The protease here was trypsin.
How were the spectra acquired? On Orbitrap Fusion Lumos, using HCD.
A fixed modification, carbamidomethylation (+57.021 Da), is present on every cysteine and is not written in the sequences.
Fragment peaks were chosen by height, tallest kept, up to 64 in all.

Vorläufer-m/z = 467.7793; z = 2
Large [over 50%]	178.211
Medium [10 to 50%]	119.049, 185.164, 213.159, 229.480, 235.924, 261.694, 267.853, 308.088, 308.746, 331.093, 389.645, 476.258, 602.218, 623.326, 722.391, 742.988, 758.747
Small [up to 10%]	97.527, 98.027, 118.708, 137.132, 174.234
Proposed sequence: VLVFPFGR
Confidence: good, 90%
PTMs: none; Error: +0.5 ppm; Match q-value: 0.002; Neutral mass: 933.544 Da; Residues whose order the peaks leave open: V1-L2, P5-R8
What each peak is:
213.159,b2
185.164,a2
476.258,y4
722.391,y6
623.326,y5